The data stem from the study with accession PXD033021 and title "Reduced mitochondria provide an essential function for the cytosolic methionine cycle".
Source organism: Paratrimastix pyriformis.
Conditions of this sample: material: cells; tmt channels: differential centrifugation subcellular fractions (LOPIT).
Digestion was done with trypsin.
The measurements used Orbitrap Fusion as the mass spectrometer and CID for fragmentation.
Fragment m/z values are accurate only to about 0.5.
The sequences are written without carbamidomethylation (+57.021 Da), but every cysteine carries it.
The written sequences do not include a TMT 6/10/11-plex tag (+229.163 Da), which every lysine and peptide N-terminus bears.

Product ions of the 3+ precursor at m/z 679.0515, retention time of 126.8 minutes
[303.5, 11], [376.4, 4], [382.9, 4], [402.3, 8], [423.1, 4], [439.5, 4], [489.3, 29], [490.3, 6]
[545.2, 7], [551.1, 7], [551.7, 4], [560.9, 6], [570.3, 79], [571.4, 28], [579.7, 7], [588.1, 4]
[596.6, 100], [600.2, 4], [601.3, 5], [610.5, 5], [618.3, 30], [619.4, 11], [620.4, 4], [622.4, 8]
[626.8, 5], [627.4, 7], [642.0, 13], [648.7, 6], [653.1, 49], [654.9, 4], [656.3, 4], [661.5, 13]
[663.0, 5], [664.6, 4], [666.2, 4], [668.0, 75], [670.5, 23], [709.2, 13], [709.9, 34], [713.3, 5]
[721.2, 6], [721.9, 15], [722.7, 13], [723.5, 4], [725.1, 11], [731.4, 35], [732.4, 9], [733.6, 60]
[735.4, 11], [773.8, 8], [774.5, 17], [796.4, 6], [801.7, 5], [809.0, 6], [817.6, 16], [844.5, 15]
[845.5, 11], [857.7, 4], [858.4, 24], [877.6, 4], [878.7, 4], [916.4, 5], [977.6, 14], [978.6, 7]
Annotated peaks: 402.3 = y3 +VQR, 489.3 = y4 +S, 618.3 = y5 +E, 731.4 = y6 +I, 844.5 = y7 +L, 733.6 = y13^2, 570.3 = b4, 877.6 = b7 +PPL, 560.9 = b9^2 +DQ, 596.6 = b10^2 +A, 653.1 = b11^2 +L, 709.9 = b12^2 +I, 817.6 = b14^2 +ES, 601.3 = y5-NH3, 490.3 = y4 iso1, 571.4 = b4 iso1, 619.4 = y5 iso1, 732.4 = y6 iso1
ID: GSPVPPLDQALIESVQR [0.99]
Modifications: only the fixed ones
Elemental formula: C87[13C]4H152N23[15N]O28
Calculated monoisotopic mass: 2034.1312 Da
Mass error: +0.7 ppm
Cleavages seen: 8 of 16
From protein: histone acetyltransferase (PAPYR_1805, A0ABQ8URD5)
Measured neutral mass: 2034.133 Da
Residues whose order the peaks leave open: G1-V4, P5-L7, D8-Q9, V15-R17